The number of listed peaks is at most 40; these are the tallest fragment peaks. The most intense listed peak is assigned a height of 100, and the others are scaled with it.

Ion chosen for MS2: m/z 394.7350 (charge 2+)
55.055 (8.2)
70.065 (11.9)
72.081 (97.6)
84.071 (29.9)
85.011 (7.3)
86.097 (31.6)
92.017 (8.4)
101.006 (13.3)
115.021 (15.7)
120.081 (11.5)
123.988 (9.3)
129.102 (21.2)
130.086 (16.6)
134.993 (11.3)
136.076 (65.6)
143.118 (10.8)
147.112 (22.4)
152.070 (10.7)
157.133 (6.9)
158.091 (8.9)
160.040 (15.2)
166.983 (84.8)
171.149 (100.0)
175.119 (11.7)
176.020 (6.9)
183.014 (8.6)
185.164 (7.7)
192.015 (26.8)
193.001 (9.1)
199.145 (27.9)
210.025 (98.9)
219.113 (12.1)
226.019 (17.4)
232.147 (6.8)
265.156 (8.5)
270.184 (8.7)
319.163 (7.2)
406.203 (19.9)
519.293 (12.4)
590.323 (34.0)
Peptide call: VVALSSGR
Confidence in the match: high, 98%
Elemental formula: C33H61N11O11
Calculated monoisotopic mass: 787.4552 Da
Mass error: +0.3 ppm
Share of listed intensity explained: 37%
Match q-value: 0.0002
Protein match: FeS assembly protein SufD (sufD, A0A0H2ZMP6)
Taxon: Streptococcus pneumoniae
Measured neutral mass: 787.455 Da
Assignments:
mz,ion
72.081,immonium V
86.097,immonium L/I
158.091,y_1-NH3
171.149,a_2
175.119,y_1
199.145,b_2
270.184,b_3
406.203,y_4
519.293,y_5
590.323,y_6

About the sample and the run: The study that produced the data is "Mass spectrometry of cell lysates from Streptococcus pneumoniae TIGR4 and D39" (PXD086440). Species listed for the study: Streptococcus pneumoniae TIGR4 and Streptococcus pneumoniae D39. Sample conditions: strain: TIGR4; genotype: wild type; material: cell lysate; extract: size-exclusion fractions 4-5, >10 kDa, SDS-PAGE band. Digest: trypsin. Data were collected on Q Exactive HF.